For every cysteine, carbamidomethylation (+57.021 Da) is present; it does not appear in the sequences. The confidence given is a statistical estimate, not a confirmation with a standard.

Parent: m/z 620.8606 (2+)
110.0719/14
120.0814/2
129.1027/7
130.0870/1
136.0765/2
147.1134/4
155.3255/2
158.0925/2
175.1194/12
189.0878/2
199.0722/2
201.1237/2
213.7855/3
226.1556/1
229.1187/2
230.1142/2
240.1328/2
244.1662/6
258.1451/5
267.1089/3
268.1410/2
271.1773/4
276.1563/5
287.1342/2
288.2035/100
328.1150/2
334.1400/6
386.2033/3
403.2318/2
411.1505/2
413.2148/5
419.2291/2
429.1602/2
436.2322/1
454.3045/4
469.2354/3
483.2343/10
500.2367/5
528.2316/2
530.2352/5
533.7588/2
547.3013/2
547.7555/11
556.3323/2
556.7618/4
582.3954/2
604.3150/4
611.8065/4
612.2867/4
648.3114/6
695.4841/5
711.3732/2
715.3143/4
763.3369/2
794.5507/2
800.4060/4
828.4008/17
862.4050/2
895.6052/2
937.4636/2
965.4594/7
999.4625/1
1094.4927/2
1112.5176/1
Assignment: ESETVLKPLPK
Certainty: fairly confident, 90%
Formula: C56H97N13O18; Monoisotopic mass: 1239.7075 Da; Mass error: -0.6 ppm; Matched intensity: 13%; Precursor neutral mass: 1239.707 Da
Fragment assignments: y1-H2O+ = 129.1027; y1-NH3+ = 130.0870; y1+ = 147.1134; a2+ = 189.0878; b2-H2O+ = 199.0722; y2-H2O+ = 226.1556; y2+ = 244.1662; b3-H2O+ = 328.1150; b4-H2O+ = 429.1602; y4+ = 454.3045; b5-H2O+ = 528.2316; y5+ = 582.3954; y6+ = 695.4841; y7+ = 794.5507; y8+ = 895.6052

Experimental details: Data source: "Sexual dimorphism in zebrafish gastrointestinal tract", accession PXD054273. The biological source of the sample is Danio rerio. Sample conditions: material: gastrointestinal tract. The protease here was trypsin. The fragmentation method was HCD, and the measurements were made on Q Exactive HF.